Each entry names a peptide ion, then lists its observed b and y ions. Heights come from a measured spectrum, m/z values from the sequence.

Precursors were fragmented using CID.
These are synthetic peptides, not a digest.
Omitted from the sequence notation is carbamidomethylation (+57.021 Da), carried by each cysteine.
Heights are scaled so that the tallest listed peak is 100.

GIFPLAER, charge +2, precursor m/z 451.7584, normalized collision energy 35
171.113	9	b2
175.119	1	y1
293.171	11	y5 2+
304.162	1	y2
318.181	43	b3
366.706	100	y6 2+
375.199	3	y3
415.234	2	b4
423.248	19	y7 2+
488.283	2	y4
528.318	2	b5
585.336	97	y5
599.355	2	b6
728.398	1	b7
732.404	39	y6
845.488	1	y7

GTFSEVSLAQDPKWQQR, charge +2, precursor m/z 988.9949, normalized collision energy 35
303.178	1	y2
306.145	1	b3
393.177	1	b4
431.236	3	y3
522.219	2	b5
543.278	1	y8 2+
617.315	6	y4
621.288	2	b6
635.339	1	y10 2+
678.855	4	y11 2+
680.841	1	b13 2+
708.320	2	b7
728.389	4	y12 2+
745.410	2	y5
792.910	1	y13 2+
821.404	4	b8
836.426	3	y14 2+
837.910	1	b15 2+
842.463	100	y6
892.441	5	b9
909.960	2	y15 2+
957.490	41	y7
960.484	2	y16 2+
1020.500	3	b10
1085.549	10	y8
1135.527	18	b11
1156.586	19	y9
1232.579	1	b12
1269.670	5	y10
1356.702	11	y11
1360.674	2	b13
1455.770	2	y12
1546.754	2	b14
1584.813	1	y13
1671.845	1	y14
1674.812	1	b15
1802.871	1	b16

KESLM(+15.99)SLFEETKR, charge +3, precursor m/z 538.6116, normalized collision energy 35
173.092	1	b3 2+
175.119	5	y1
202.634	2	y3 2+
229.634	1	b4 2+
258.145	4	b2
267.156	1	y4 2+
303.152	4	b5 2+
303.214	4	y2
331.677	3	y5 2+
345.177	1	b3
346.668	2	b6 2+
403.210	1	b7 2+
404.262	10	y3
405.211	22	y6 2+
458.261	3	b4
461.753	3	y7 2+
476.744	1	b8 2+
505.269	6	y8 2+
533.304	5	y4
541.265	1	b9 2+
578.787	6	y9 2+
605.296	4	b5
635.329	5	y10 2+
656.310	1	b11 2+
662.347	29	y5
678.845	56	y11 2+
692.328	12	b6
720.358	2	b12 2+
743.366	100	y12 2+
805.412	12	b7
809.415	38	y6
922.499	2	y7
952.481	3	b8
1009.531	3	y8
1081.523	1	b9
1156.567	1	y9
1210.566	1	b10
1269.651	1	y10
1311.614	1	b11

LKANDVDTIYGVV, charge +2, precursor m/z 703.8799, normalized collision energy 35
217.155	1	y2
242.186	2	b2
274.176	2	y3
313.223	1	b3
321.184	1	b6 2+
427.266	2	b4
429.222	1	b8 2+
437.239	7	y4
542.293	4	b5
550.324	2	y5
567.295	3	b10 2+
595.806	21	b11 2+
641.362	12	b6
645.340	100	b12 2+
647.338	3	y12 2+
651.371	5	y6
756.389	5	b7
766.398	3	y7
857.436	4	b8
865.467	2	y8
970.520	18	b9
980.494	1	y9
1094.536	1	y10
1133.584	11	b10
1165.573	2	y11
1190.605	9	b11
1289.674	2	b12

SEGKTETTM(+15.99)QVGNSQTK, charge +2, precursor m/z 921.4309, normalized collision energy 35
274.103	1	b3
376.219	2	y3
402.198	9	b4
431.225	1	y8 2+
463.251	15	y4
491.213	1	b9 2+
503.246	11	b5
555.243	1	b10 2+
555.266	1	y10 2+
577.294	9	y5
605.790	1	y11 2+
632.289	21	b6
633.288	7	b12 2+
634.315	81	y6
670.312	1	y12 2+
690.309	1	b13 2+
720.835	2	y13 2+
733.336	39	b7
733.384	39	y7
784.883	10	y14 2+
797.854	1	b15 2+
813.394	100	y15 2+
834.384	11	b8
848.378	9	b16 2+
861.442	18	y8
877.915	5	y16 2+
981.419	8	b9
1008.478	17	y9
1109.478	36	b10
1109.526	36	y10
1208.546	37	b11
1210.573	41	y11
1265.568	6	b12
1339.616	24	y12
1379.611	15	b13
1440.663	36	y13
1466.643	3	b14
1568.758	1	y14
1594.701	5	b15
1625.780	1	y15
1695.749	2	b16

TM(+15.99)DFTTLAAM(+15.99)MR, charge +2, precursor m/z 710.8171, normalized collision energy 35
249.090	8	b2
306.159	9	y2
364.117	16	b3
405.204	3	y7 2+
453.195	39	y3
511.186	21	b4
524.232	58	y4
529.262	3	y9 2+
586.776	5	y10 2+
595.269	100	y5
612.233	20	b5
660.293	22	y11 2+
713.281	1	b6
809.401	54	y7
826.365	20	b7
897.402	19	b8
910.448	57	y8
968.439	12	b9
1057.517	20	y9
1115.475	7	b10
1172.544	43	y10
1246.515	11	b11
1319.579	1	y11

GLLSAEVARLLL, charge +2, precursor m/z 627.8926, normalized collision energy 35
245.186	10	y2
284.197	2	b3
358.270	5	y3
371.229	1	b4
442.266	2	b5
442.782	1	y8 2+
449.261	17	b9 2+
486.298	1	y9 2+
505.803	54	b10 2+
514.371	10	y4
542.840	3	y10 2+
562.345	100	b11 2+
571.309	9	b6
585.408	7	y5
599.382	10	y11 2+
670.377	2	b7
684.477	2	y6
741.414	4	b8
813.519	4	y7
884.556	2	y8
897.515	10	b9
971.588	2	y9
1010.599	48	b10
1084.672	1	y10
1123.683	3	b11

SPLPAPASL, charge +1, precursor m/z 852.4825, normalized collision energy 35
290.171	1	y3
298.176	3	b3
387.224	56	y4
395.229	2	b4
458.261	3	y5
466.266	27	b5
555.314	100	y6
563.319	1	b6
634.356	10	b7
668.398	25	y7
721.388	10	b8
765.451	2	y8

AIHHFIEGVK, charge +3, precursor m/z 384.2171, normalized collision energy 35
123.594	1	y2 2+
147.113	21	y1
152.105	1	y3 2+
185.128	48	b2
216.626	4	y4 2+
230.127	9	b4 2+
246.181	6	y2
273.168	5	y5 2+
303.203	58	y3
303.661	58	b5 2+
322.187	12	b3
346.703	88	y6 2+
424.724	34	b7 2+
432.245	100	y4
453.235	33	b8 2+
459.246	37	b4
483.761	25	y8 2+
502.769	24	b9 2+
540.303	49	y9 2+
545.329	40	y5
606.315	28	b5
692.398	41	y6
719.399	6	b6
829.457	14	y7
848.441	3	b7
905.463	13	b8

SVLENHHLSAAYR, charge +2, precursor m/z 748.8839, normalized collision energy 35
300.192	3	b3
338.182	5	y2
409.201	11	b7 2+
409.219	11	y3
429.234	2	b4
465.743	1	b8 2+
477.749	8	y8 2+
480.257	10	y4
509.259	6	b9 2+
534.770	15	y9 2+
543.277	2	b5
544.778	1	b10 2+
567.289	47	y5
580.296	4	b11 2+
599.292	11	y10 2+
655.834	60	y11 2+
661.828	2	b12 2+
680.336	70	b6
680.373	70	y6
705.368	4	y12 2+
817.395	100	b7
817.432	100	y7
930.479	20	b8
954.490	32	y8
1017.511	5	b9
1068.533	22	y9
1088.548	4	b10
1159.585	6	b11
1197.576	10	y10
1310.660	4	y11
1322.649	7	b12
1409.728	1	y12

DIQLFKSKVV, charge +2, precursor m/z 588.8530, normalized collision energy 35
217.155	10	y2
229.118	11	b2
345.250	3	y3
354.226	1	y6 2+
357.177	34	b3
373.216	1	b6 2+
410.768	1	y7 2+
416.732	8	b7 2+
432.282	7	y4
470.261	21	b4
474.797	29	y8 2+
480.779	8	b8 2+
530.313	100	b9 2+
560.377	15	y5
617.329	10	b5
707.445	34	y6
745.424	2	b6
820.529	28	y7
832.456	11	b7
948.588	8	y8
960.551	38	b8
1059.620	1	b9
1061.672	1	y9

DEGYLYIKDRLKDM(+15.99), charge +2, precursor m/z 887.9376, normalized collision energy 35
281.080	3	y2
302.098	11	b3
409.175	6	y3
461.245	12	y7 2+
465.162	15	b4
522.259	4	y4
549.261	2	b9 2+
578.246	7	b5
599.318	12	y9 2+
627.312	34	b10 2+
678.360	27	y5
737.392	18	y11 2+
741.309	21	b6
747.901	100	b12 2+
765.903	30	y12 2+
793.387	42	y6
805.415	100	b13 2+
830.424	85	y13 2+
921.482	31	y7
982.488	8	b8
1034.566	34	y8
1097.515	34	b9
1197.630	35	y9
1253.616	4	b10
1310.714	9	y10
1366.700	9	b11
1494.795	7	b12
1530.798	2	y12
1609.822	1	b13

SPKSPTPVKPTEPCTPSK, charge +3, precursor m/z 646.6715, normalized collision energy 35
185.092	1	b2
200.613	1	b4 2+
234.145	2	y2
249.140	1	b5 2+
313.187	14	b3
331.198	11	y3
345.168	4	y6 2+
348.190	3	b7 2+
397.724	5	b8 2+
400.219	19	b4
409.689	2	y7 2+
432.245	5	y4
460.213	2	y8 2+
461.771	5	b9 2+
497.272	3	b5
508.740	74	y9 2+
510.298	8	b10 2+
560.822	5	b11 2+
572.787	14	y10 2+
592.276	14	y5
598.320	22	b6
622.321	10	y11 2+
625.343	37	b12 2+
670.848	24	y12 2+
689.329	38	y6
695.372	2	b7
721.371	7	y13 2+
753.885	4	b14 2+
769.898	63	y14 2+
794.441	61	b8
804.409	31	b15 2+
813.414	86	y15 2+
818.371	13	y7
852.935	4	b16 2+
877.461	22	y16 2+
896.451	7	b17 2+
919.419	12	y8
922.536	34	b9
1016.472	100	y9
1019.588	6	b10
1120.636	1	b11
1144.567	4	y10
1249.679	1	b12
1340.688	1	y12
1625.820	1	y15